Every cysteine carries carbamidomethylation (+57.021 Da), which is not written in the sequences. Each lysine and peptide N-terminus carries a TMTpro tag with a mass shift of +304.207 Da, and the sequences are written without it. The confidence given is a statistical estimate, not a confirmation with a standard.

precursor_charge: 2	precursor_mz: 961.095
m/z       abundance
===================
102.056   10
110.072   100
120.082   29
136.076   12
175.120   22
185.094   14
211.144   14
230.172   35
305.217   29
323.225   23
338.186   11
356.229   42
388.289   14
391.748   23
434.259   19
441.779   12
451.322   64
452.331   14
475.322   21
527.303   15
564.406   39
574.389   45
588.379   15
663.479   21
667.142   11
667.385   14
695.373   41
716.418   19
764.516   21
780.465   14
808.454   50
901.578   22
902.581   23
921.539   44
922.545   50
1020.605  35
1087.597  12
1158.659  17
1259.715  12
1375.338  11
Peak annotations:
| m/z | ion |
|---|---|
| 110.072 | imm. H |
| 451.322 | y1 |
| 808.454 | b5 |
| 922.545 | b6 13C |
| 921.539 | b6 |
| 695.373 | b4 |
| 564.406 | y2 |
| 1020.605 | b7 |
| 120.082 | imm. F |
| 305.217 | intact tag |
| 902.581 | y5 13C |
| 901.578 | y5 |
| 764.516 | y4 |
| 663.479 | y3 |
| 434.259 | b1 |
| 780.465 | a5 |
| 338.186 | VHT internal |
| 102.056 | imm. E |
Candidate sequences:
#1 EGGFLLVHTVLK (confidence 0.99)
Mods: only the fixed ones; Calculated monoisotopic mass: 1920.1694 Da; Matched intensity: 60%; Bond coverage: 9 of 11; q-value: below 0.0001; Protein: Fatty acid synthase (Fasn, P19096); Order taken from the database: G2-F4

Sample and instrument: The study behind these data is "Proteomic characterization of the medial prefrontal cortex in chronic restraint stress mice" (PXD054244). Taxonomy: Mus musculus. Digestion protease: trypsin. The instrument was Orbitrap Fusion Lumos.